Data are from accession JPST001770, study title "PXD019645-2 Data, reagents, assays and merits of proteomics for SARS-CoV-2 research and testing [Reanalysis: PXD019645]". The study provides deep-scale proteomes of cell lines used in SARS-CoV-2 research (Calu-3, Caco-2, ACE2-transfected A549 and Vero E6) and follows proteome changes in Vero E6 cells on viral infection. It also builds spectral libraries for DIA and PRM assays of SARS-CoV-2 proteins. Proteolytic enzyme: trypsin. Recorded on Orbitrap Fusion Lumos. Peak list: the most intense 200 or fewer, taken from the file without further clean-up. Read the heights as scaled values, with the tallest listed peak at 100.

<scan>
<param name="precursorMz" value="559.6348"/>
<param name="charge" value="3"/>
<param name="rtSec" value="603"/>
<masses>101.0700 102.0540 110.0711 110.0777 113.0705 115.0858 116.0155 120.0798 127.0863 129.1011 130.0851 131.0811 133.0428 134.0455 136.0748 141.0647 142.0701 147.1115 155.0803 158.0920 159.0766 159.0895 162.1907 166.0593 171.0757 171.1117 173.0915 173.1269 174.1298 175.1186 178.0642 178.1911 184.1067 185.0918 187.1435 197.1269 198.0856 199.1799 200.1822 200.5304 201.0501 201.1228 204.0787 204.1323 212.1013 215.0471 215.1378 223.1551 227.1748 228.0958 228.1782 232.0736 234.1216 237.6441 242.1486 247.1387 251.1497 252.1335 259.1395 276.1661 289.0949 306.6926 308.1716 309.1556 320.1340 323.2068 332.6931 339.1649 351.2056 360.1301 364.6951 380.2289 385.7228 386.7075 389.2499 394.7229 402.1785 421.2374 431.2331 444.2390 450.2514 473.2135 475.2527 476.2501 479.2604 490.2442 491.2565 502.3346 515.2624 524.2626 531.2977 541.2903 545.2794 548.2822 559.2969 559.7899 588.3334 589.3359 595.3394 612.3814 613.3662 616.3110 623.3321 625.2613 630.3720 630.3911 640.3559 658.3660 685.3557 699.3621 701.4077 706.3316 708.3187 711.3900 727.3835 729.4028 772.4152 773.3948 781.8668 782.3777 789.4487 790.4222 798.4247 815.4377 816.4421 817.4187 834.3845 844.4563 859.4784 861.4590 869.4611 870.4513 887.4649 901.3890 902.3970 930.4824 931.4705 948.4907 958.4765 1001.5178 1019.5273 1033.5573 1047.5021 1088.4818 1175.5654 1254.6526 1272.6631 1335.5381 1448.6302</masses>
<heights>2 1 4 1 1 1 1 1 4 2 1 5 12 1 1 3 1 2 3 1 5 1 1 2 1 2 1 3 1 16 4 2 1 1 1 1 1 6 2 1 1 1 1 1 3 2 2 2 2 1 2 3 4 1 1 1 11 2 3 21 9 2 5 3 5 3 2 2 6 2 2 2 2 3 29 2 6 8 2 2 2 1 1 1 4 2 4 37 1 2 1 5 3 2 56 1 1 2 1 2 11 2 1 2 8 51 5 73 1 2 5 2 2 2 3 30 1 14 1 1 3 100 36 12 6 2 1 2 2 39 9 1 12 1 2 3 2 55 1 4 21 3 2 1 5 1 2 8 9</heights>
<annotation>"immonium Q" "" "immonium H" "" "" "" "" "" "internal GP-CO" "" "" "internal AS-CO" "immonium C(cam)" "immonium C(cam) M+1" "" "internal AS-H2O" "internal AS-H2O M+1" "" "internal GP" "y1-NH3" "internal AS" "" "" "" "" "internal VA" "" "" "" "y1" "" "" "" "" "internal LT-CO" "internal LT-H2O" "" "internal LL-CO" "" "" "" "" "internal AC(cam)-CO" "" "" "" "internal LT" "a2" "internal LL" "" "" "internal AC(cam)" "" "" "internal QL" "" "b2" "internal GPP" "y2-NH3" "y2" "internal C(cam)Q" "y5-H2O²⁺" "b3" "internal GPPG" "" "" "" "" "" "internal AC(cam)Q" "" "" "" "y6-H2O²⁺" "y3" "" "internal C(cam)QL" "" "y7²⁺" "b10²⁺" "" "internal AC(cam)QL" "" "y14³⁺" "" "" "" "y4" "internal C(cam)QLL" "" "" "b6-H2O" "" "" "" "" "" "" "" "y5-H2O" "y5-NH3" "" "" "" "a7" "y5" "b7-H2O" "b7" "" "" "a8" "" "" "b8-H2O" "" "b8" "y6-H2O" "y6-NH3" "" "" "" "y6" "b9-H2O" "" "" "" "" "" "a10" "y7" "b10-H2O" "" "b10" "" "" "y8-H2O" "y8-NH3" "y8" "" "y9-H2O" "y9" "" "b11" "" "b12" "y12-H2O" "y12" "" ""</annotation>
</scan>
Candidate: LHGPPGVASAC(cam)QLLTR 0.99
Molecular formula: C72H121N23O21S
Theoretical neutral mass: 1675.8828 Da
Intensity explained: 75%
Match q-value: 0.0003
Residues whose order the peaks leave open: L1-H2, P5-V7